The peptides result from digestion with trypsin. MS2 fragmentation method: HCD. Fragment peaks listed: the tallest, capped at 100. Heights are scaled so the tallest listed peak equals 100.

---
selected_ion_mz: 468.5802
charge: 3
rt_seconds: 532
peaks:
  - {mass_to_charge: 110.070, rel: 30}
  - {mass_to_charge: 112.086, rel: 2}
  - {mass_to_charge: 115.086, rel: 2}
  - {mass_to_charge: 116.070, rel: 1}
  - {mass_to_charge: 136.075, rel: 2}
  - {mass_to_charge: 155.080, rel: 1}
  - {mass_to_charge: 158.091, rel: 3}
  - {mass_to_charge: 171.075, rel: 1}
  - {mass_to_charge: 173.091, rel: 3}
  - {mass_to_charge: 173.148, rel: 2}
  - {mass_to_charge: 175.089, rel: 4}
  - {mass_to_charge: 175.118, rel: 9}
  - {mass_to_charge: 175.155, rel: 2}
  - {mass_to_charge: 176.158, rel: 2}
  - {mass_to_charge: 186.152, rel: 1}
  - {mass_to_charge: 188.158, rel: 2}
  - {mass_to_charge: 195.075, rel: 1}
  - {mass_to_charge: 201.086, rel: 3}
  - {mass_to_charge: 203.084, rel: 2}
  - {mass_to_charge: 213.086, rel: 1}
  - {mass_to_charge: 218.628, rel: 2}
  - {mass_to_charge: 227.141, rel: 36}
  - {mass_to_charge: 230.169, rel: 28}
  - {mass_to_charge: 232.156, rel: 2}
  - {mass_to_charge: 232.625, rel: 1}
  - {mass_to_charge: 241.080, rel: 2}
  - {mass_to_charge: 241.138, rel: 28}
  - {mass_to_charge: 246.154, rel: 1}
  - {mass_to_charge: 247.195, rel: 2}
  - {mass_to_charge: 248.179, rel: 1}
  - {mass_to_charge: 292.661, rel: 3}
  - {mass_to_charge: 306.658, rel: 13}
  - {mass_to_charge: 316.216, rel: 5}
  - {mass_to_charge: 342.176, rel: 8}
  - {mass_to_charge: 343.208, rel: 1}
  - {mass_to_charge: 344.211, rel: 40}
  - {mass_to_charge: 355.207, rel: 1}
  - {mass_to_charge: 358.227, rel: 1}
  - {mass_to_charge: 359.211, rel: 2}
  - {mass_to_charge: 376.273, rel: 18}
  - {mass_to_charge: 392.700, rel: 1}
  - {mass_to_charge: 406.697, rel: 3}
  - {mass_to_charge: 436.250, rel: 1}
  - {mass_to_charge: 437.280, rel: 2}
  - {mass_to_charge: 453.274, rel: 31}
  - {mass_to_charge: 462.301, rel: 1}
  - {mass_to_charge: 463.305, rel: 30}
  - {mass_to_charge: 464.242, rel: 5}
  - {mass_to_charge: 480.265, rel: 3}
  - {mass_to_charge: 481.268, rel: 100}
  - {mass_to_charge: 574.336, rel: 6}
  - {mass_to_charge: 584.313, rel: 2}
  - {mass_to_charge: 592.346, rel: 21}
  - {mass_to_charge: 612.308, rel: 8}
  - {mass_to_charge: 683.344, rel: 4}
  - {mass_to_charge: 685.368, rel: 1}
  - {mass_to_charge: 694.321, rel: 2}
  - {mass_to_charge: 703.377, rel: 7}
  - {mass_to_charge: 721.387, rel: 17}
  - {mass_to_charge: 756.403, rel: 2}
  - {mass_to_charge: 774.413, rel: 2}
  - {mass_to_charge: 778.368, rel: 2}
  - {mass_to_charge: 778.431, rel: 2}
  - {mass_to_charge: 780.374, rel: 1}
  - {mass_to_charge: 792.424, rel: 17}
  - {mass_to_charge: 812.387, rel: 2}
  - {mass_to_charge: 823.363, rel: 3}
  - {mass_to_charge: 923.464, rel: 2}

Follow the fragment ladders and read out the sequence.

Precursor m/z 468.5802 at 3+ works out to 1402.719 Da neutral mass.

With water plus a proton (19.018) as the starting point, the y ladder from the C-terminus reads:
y1 376.273: +357.255 = K(+229.16)
y2 463.305: +87.032 = S
y3 592.346: +129.041 = E
y4 721.387: +129.041 = E
y5 792.424: +71.037 = A
y6 923.464: +131.040 = M
How far from the last y ion to MH+? 480.26 = a gap that could be H + N, after taking off the terminal +229.16

b ladder, starting at 1.007 for a proton, read from the N-terminus:
b1 344.211: +343.204 = N with the terminal +229.16
b2 481.268: +137.057 = H
b3 612.308: +131.040 = M
b4 683.344: +71.036 = A
b5 812.387: +129.043 = E
The gap from the last b ion to the whole peptide (MH+, less water) is 573.33, which corresponds to residues not identified by this step

Matched peptide: (tmt)-NHMAEESK(tmt). Calculated mass: 1402.728 Da.

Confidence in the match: near certain, 99%
Fragment assignments:
376.273	y1
463.305	y2
232.156	y2++
592.346	y3
721.387	y4
792.424	y5
923.464	y6
344.211	b1
481.268	b2
241.138	b2++
612.308	b3
306.658	b3++
683.344	b4
342.176	b4++
812.387	b5
406.697	b5++
574.336	y3-H2O
703.377	y4-H2O
774.413	y5-H2O
464.242	b2-NH3
232.625	b2-NH3++
316.216	a1
453.274	a2
584.313	a3
173.091	int(AE-CO)
175.089	int(MA-CO)
201.086	int(AE)
203.084	int(MA)
110.070	immonium H
230.169	whole tag